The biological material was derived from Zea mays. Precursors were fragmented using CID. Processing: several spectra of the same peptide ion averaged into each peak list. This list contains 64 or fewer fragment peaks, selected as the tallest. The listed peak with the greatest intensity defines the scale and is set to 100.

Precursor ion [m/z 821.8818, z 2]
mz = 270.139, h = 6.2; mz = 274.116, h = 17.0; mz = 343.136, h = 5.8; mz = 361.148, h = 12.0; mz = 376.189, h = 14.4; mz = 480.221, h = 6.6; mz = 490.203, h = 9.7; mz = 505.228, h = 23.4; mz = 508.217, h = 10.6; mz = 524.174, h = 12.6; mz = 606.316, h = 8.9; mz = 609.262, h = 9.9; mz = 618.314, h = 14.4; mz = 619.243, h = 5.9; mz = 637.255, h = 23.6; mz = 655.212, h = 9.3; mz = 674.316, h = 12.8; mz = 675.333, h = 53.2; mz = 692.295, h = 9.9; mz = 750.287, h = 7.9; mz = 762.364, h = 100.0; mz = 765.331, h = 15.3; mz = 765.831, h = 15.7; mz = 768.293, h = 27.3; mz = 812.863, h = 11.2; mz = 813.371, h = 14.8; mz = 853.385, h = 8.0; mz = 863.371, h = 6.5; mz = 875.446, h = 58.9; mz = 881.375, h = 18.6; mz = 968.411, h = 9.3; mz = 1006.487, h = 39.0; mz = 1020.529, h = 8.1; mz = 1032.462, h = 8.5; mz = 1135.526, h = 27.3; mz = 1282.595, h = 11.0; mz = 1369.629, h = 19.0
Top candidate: LC[Carbamidomethyl]SFEMLSGLESNR
Confidence: very high, 99%
Alternatives: nothing close
PTMs: carbamidomethylation on C2 | Molecular formula: C68H111N19O24S2 | Bond coverage: 11 of 13 | Residues the ladder does not order: S12-R14
Matched peaks:
ion	m/z
y7	762.364
y8	875.446
y6	675.333
y9	1006.487
y10	1135.526
b6	768.293
b5	637.255
y4	505.228
y12	1369.629
b7	881.375
b2	274.116
y13++ M+1	765.831
y13++	765.331
parent-NH3++	813.371
y5	618.314
y3	376.189
int. C[Carbamidomethyl]SFE	524.174
b3	361.148
parent-H2O++	812.863
y11	1282.595
b4	508.217
a5	609.262
b4-H2O	490.203
b8	968.411
a7	853.385
b6-H2O	750.287
a4	480.221
b7-H2O	863.371
b5-H2O	619.243
b3-H2O	343.136